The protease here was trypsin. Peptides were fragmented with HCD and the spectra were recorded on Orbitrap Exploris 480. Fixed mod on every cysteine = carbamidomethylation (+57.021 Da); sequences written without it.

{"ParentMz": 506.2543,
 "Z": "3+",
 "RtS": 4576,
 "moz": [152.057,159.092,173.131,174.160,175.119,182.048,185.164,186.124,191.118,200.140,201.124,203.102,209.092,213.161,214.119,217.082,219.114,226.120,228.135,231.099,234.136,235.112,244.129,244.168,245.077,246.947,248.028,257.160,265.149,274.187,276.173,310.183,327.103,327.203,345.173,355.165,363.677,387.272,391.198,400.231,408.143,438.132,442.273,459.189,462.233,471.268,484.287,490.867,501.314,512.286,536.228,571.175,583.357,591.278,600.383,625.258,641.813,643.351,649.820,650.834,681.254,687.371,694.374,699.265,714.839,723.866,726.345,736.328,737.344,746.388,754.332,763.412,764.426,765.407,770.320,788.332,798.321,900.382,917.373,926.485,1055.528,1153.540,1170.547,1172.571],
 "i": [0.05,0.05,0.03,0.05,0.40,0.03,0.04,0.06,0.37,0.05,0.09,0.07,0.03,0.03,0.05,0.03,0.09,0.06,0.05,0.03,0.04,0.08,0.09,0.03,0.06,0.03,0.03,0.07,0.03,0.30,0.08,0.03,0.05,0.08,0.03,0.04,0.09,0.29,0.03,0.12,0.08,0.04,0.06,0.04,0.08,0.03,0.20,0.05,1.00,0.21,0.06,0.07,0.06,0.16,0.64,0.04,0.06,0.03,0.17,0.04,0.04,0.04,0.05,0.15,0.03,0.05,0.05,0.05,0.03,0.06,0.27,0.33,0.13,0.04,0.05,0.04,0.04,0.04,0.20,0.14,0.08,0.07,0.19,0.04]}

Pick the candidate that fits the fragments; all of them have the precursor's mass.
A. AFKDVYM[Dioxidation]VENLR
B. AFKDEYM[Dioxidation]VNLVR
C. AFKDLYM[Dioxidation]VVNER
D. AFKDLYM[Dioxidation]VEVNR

(B)

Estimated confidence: 90%
Peaks accounted for: 175.119 is y1; 185.164 is internal LV-CO; 186.124 is internal VN-CO; 191.118 is a2; 200.140 is internal NL-CO; 213.161 is internal LV; 214.119 is internal VN; 217.082 is internal DE-CO; 219.114 is b2; 228.135 is internal NL; 244.129 is internal KD; 245.077 is internal DE; 257.160 is y2-NH3; 274.187 is y2; 276.173 is internal FK; 327.103 is internal YM[Dioxidation]; 327.203 is internal VNL; 387.272 is y3; 391.198 is internal FKD; 408.143 is internal DEY; 459.189 is b7++; 462.233 is b4; 484.287 is y4-NH3; 501.314 is y4; 571.175 is internal DEYM[Dioxidation]; 583.357 is y5-NH3; 591.278 is b5; 600.383 is y5; 649.820 is y10++; 714.839 is y11-NH3++; 736.328 is b6-H2O; 746.388 is y6-NH3; 763.412 is y6; 917.373 is b7; 926.485 is y7; 1055.528 is y8; 1170.547 is y9